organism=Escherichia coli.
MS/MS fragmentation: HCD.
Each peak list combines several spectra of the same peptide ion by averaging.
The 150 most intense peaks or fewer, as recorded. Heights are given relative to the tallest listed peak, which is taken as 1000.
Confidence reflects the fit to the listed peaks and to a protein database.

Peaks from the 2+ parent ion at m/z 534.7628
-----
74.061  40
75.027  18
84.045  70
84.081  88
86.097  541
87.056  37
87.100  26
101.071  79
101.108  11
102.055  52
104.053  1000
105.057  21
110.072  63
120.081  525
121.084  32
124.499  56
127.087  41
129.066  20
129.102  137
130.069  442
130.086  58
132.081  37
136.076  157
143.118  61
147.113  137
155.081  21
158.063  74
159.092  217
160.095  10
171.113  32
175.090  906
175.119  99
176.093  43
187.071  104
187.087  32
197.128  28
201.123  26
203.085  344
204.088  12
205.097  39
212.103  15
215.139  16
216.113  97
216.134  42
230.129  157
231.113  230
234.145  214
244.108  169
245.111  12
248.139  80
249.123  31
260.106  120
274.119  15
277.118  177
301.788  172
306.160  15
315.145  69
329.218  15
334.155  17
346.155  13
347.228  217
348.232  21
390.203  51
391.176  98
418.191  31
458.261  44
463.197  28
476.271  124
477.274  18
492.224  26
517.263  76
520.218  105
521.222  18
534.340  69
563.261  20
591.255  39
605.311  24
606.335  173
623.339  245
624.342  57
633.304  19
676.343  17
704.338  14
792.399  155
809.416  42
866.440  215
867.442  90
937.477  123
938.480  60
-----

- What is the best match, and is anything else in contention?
  MAGWFELSK
Match confidence: 99%
Runners-up: none in contention

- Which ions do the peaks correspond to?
  147.113 (y1), 234.145 (y2), 347.228 (y3), 476.271 (y4), 623.339 (y5), 809.416 (y6), 866.440 (y7), 937.477 (y8), 203.085 (b2), 260.106 (b3), 129.102 (y1-H2O), 130.086 (y1-NH3), 216.134 (y2-H2O), 329.218 (y3-H2O), 458.261 (y4-H2O), 230.129 (y4-NH3^2+), 792.399 (y6-NH3), 175.090 (a2), 101.071 (int AG-CO), 129.066 (int AG), 201.123 (int LS), 216.113 (int GW-CO), 244.108 (int GW), 249.123 (int FE-CO), 277.118 (int FE), 306.160 (int WF-CO), 315.145 (int AGW), 334.155 (int WF), 390.203 (int FEL), 391.176 (int GWF), 463.197 (int WFE), 520.218 (int GWFE), 84.045 (imm E-H2O), 84.081 (imm K-NH3), 86.097 (imm L/I), 101.108 (imm K), 102.055 (imm E), 104.053 (imm M), 120.081 (imm F), 159.092 (imm W), 87.100 (imm L/I isotope), 105.057 (imm M isotope), 121.084 (imm F isotope), 160.095 (imm W isotope), 176.093 (a2 isotope), 204.088 (b2 isotope), 245.111 (int GW isotope), 348.232 (y3 isotope), 477.274 (y4 isotope), 521.222 (int GWFE isotope), 624.342 (y5 isotope), 867.442 (y7 isotope), 938.480 (y8 isotope)